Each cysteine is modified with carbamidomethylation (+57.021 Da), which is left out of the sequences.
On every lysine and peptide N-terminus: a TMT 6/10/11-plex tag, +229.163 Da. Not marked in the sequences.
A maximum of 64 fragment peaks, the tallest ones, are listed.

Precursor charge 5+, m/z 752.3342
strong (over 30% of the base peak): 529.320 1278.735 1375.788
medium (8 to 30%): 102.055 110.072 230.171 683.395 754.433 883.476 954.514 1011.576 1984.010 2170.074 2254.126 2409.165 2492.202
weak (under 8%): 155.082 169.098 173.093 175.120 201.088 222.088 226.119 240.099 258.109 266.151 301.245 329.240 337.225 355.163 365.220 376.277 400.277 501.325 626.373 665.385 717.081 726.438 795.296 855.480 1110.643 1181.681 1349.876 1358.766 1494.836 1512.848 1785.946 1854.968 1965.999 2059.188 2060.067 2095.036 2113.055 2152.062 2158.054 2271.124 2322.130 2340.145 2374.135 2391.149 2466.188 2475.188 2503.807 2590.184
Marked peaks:
y10: 1375.788
b3: 529.320
y9: 1278.735
b5: 683.395
b6: 754.433
y6: 1011.576
b7: 883.476
y18-H3PO4: 2170.074
imm H: 110.072
tag ion: 230.171
imm E: 102.055
y16-H3PO4: 1984.010
b8: 954.514
y11: 1512.848
b2: 400.277
internal AEPG: 355.163
b1: 329.240
internal AE: 201.088
y15-H3PO4: 1854.968
y10-NH3: 1358.766
a6: 726.438
y1: 175.120
y14: 1785.946
b5-H2O: 665.385
y19-H3PO4: 2271.124
internal PPAV: 365.220
y8: 1181.681
internal AT: 173.093
internal PG: 155.082
b4: 626.373
internal PGA: 226.119
a3: 501.325
y7: 1110.643
internal PA: 169.098
internal GAE-H2O: 240.099
a7: 855.480
y17-H3PO4: 2113.055
a1: 301.245
internal PPA: 266.151
internal GAE: 258.109
Matches: {"VAEPGAEATS[Phospho]S[Phospho]TGEES[Phospho]GSEHPPAVPMHNKR": "tentative, 45%", "VAEPGAEAT[Phospho]S[Phospho]STGEES[Phospho]GSEHPPAVPMHNKR": "speculative, 20%", "VAEPGAEAT[Phospho]SS[Phospho]TGEES[Phospho]GSEHPPAVPMHNKR": "speculative, 20%"}
Positional isomers that this scan does not fully resolve.

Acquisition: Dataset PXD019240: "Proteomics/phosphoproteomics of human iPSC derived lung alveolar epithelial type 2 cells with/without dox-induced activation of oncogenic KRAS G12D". The sample was obtained from Homo sapiens. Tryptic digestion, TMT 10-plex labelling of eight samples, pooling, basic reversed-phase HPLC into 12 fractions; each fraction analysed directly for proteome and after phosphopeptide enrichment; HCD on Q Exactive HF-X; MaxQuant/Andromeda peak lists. The proteins were cleaved with trypsin. Spectra were acquired on Q Exactive HF-X. The peak lists were processed by MaxQuant, which moves fragments of known charge to their 1+ m/z.